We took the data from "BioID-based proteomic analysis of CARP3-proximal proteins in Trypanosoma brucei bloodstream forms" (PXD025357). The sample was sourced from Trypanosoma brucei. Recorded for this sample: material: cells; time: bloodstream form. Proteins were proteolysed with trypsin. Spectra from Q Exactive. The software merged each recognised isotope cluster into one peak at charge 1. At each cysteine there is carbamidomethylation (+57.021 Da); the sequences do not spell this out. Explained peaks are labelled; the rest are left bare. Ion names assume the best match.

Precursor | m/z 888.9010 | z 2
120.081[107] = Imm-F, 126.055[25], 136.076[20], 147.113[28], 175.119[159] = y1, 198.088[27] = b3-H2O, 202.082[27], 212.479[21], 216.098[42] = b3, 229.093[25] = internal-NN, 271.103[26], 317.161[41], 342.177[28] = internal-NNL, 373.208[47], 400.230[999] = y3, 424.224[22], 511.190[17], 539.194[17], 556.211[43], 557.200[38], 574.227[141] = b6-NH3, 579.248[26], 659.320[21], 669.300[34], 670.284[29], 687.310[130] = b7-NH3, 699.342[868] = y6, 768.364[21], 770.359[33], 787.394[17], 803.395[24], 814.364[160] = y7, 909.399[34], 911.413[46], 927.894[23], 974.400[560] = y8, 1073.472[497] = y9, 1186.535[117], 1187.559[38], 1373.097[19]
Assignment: GGTFNNLVCDPSDPQR
Reliability: high
Modifications: only the fixed ones | Calculated monoisotopic mass: 1775.7897 Da | Error: -1.3 ppm | Share of listed intensity explained: 81% | Bond coverage: 7 of 15 | Source protein: Kinesin-like protein (Tb06.28P18.680, Q585N4) | Protein's organism: Trypanosoma brucei | Observed mass: 1775.787 Da